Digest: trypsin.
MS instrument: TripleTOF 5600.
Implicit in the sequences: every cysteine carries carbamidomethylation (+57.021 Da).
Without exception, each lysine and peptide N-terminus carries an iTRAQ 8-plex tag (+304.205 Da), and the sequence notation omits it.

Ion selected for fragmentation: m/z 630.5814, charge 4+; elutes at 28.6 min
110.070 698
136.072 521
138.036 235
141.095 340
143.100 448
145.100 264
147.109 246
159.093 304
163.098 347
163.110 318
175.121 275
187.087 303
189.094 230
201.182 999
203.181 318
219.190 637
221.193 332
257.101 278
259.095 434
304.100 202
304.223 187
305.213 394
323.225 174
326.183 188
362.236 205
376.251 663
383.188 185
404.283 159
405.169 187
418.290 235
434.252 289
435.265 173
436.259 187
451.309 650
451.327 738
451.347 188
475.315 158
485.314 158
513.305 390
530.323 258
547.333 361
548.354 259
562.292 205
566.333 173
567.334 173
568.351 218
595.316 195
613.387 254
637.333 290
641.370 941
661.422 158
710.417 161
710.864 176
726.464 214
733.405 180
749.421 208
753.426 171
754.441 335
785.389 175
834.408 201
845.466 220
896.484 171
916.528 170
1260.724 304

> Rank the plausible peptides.
  AHQLVMDGFNWAHEQK (0.99)

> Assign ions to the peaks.
110.070	imm(H)
159.093	imm(W)
305.213	whole tag
376.251	b1
451.309	y1
485.314	a2
513.305	b2
641.370	b3
710.864	y9²⁺
754.441	b4
845.466	y4
916.528	y5

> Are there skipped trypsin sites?
No.

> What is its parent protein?
Serine/threonine-protein phosphatase (Ahy_A06g026928, A0A445CM50), residues 288 to 303 (not unique: other genes encoding it, 1).

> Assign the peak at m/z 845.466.
Ion y4 is the peak at m/z 845.466: the last 4 residues (HEQK), charge 1+.